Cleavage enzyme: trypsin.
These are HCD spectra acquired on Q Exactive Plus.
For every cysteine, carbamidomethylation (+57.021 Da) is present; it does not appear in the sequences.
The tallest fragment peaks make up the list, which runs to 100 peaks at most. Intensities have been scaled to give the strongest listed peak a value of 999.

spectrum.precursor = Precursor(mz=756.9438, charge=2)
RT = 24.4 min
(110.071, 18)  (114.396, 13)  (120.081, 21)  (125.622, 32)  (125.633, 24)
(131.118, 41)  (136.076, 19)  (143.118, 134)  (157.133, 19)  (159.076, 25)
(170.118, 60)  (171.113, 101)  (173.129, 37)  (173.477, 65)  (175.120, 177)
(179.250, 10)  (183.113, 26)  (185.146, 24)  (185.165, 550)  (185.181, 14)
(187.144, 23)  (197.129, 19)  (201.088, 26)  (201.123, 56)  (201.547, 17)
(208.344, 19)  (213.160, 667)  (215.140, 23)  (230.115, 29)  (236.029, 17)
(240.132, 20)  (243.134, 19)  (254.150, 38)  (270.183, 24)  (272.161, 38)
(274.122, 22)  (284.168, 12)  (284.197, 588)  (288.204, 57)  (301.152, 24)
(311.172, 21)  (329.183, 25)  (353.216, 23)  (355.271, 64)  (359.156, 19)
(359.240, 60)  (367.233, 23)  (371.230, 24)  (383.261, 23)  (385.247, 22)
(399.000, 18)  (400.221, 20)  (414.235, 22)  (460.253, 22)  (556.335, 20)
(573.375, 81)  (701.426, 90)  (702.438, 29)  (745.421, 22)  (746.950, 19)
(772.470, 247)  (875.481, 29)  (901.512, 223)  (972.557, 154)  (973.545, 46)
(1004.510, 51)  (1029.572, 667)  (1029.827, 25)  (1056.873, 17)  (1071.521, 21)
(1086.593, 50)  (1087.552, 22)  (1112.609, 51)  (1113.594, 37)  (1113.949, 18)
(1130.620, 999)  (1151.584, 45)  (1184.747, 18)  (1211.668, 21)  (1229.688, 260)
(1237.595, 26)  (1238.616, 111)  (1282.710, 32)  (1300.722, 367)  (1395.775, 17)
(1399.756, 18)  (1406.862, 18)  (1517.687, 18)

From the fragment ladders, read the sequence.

The 2+ precursor ion, m/z 756.9438, has neutral mass 1511.873 Da.

y series, C-terminal end first, starting from the mass of water plus a proton (19.018):
y1 175.120: +156.102 = R
y2 288.204: +113.084 = L/I
y3 359.240: +71.036 = A
y? 573.375: +214.135 = perhaps L/I + T (order unknown)
y? 701.426: +128.051 = Q
y? 772.470: +71.044 = A
y? 901.512: +129.042 = E
y? 972.557: +71.045 = A
y? 1029.572: +57.015 = G
y? 1130.620: +101.048 = T
y? 1229.688: +99.068 = V
y? 1300.722: +71.034 = A
Delta (MH+ - last y): 212.16 = perhaps L/I + V (order unknown)

b ions in order from the N-terminus, measured from a proton (1.007):
b2 213.160: +212.153 = perhaps L/I + V (order unknown)
b3 284.197: +71.037 = A

Putting the steps together: <212.153>AVTGAEAQ<214.135>ALR. This is not a full sequence. L stands for leucine or isoleucine, which have the same mass.

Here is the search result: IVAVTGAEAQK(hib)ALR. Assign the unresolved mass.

212.153: IV, 212.152 by calculation
214.135: K(hib), 214.132 by calculation
Its calculated mass is 1511.867 Da, and the precursor gives 1511.873.

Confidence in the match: good
Labelled peaks:
1130.62 → y10
1029.57 → y9
213.16 → b2
284.20 → b3
185.17 → a2
1300.72 → y12
1229.69 → y11
772.47 → y6
901.51 → y7
175.12 → y1
972.56 → y8
143.12 → int(VA-28)
171.11 → int(VA)
701.43 → y5
573.38 → y4
359.24 → y3
288.20 → y2
201.12 → int(VT)
1112.61 → y10-18
254.15 → int(AVT-18)
272.16 → int(AVT)
1113.59 → y10-17
173.13 → int(VT-28)
1282.71 → y12-18
230.12 → int(TGA)
183.11 → int(VT-18)
201.09 → int(AE)
159.08 → int(TG)
329.18 → int(AVTG)
371.23 → int(VAVT)
270.18 → int(VAV)
414.24 → int(AQK(hib))
1211.67 → y11-18
359.16 → int(TGAE)